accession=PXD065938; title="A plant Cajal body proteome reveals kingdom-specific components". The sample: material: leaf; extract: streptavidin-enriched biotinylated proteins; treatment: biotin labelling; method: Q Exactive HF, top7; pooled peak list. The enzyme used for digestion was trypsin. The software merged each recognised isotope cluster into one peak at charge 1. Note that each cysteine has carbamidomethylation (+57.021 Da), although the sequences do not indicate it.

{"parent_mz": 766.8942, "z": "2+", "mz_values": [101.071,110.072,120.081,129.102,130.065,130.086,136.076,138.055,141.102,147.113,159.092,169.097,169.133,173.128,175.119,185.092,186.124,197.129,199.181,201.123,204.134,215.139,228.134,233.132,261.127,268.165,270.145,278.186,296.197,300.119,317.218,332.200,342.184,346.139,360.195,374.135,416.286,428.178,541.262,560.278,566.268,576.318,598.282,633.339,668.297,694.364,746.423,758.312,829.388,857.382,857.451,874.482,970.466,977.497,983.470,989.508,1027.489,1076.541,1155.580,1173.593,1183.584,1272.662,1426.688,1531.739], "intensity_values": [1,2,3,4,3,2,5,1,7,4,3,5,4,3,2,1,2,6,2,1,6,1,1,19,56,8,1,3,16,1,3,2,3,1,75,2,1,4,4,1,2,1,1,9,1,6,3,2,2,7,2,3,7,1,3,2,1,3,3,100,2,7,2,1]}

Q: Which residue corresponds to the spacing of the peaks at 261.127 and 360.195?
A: The observed gap, 99.068, agrees with the residue mass of valine (V), 99.068.

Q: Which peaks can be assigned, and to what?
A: {"y_1 +K": 147.113, "y_2 +G": 204.134, "y_3 +I": 317.218, "y_4 +V": 416.286, "y_5 +C": 576.318, "y_6 +G": 633.339, "y_7 +I": 746.423, "y_8 +Q": 874.482, "y_9 +D": 989.508, "y_10 +S": 1076.541, "y_11 +P": 1173.593, "y_12 +V": 1272.662, "b_2 +M[+15.9949]L": 261.127, "b_3 +V": 360.195, "y_1-18": 129.102, "y_1-17": 130.086, "y_2-18": 186.124, "y_8-17": 857.451, "y_11-18": 1155.580, "b_2-64": 197.129, "b_3-64": 296.197, "b_3-18": 342.184, "a_2": 233.132, "a_3": 332.200, "internal PS": 185.092, "internal PSD": 300.119, "internal PSDQ": 428.178, "internal PSDQI": 541.262, "internal PSDQIG": 598.282, "Imm-Q": 101.071}

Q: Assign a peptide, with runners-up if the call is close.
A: M[+15.9949]LVPSDQIGCVIGK
ID confidence: very strong

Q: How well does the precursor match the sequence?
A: A theoretical m/z of 766.8942 puts the error at 0.0 ppm.

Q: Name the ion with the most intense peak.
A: m/z 1173.593, ion y_11, the last 11 residues (PSDQIGCVIGK), charge 1+.